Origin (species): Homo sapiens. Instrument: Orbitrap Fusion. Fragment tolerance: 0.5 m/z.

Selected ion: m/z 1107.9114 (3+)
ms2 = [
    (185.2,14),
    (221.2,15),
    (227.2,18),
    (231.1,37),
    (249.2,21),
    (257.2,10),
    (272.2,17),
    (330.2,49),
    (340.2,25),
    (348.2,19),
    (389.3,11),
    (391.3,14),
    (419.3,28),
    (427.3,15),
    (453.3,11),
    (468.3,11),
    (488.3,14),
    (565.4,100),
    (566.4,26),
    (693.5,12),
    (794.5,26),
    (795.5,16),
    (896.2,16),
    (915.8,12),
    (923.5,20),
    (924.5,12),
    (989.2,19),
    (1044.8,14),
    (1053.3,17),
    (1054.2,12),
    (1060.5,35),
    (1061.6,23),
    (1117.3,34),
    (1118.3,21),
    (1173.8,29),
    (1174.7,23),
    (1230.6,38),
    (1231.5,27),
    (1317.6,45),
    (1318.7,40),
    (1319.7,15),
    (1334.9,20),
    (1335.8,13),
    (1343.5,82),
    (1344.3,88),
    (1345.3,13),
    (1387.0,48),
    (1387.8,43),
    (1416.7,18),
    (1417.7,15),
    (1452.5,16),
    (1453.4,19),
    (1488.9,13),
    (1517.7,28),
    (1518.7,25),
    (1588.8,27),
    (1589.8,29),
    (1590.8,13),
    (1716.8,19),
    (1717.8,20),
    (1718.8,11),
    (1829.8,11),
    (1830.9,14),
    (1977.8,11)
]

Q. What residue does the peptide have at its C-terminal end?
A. The residue is arginine (R).

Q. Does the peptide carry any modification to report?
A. Modified: yes (a heavy SILAC label on R30).

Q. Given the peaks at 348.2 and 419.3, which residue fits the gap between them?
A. Gap of 71.1 observed, consistent with residue mass 71.0 for alanine (A).

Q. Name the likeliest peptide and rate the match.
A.
1. FTVAMSPELIQQFLQATVSGLHETQPPSVR(+10.01) (99%)

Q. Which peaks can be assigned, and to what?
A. 185.2: y1; 221.2: a2; 231.1: b2-18; 249.2: b2; 330.2: b3-18; 348.2: b3; 391.3: a4; 419.3: b4; 468.3: y4; 565.4: y5; 566.4: y5 M+1; 693.5: y6; 794.5: y7; 795.5: y7 M+1; 896.2: y24^3+; 915.8: y17^2+; 923.5: y8; 924.5: y8 M+1; 989.2: y18^2+; 1053.3: y19^2+; 1060.5: y9; 1061.6: y9 M+1; 1117.3: y20^2+; 1173.8: y21^2+ or y10; 1230.6: y11; 1231.5: y11 M+1; 1317.6: y12; 1318.7: y12 M+1; 1343.5: y24^2+; 1387.0: y25^2+; 1416.7: y13; 1417.7: y13 M+1; 1452.5: y26^2+; 1517.7: y14; 1518.7: y14 M+1; 1588.8: y15; 1589.8: y15 M+1; 1716.8: y16; 1717.8: y16 M+1; 1829.8: y17; 1830.9: y17 M+1

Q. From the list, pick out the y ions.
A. y1, y4, y5, y6, y7, y8, y9, y11, y12, y13, y14, y15, y16, y17, y18, y19, y20, y24, y25 and y26.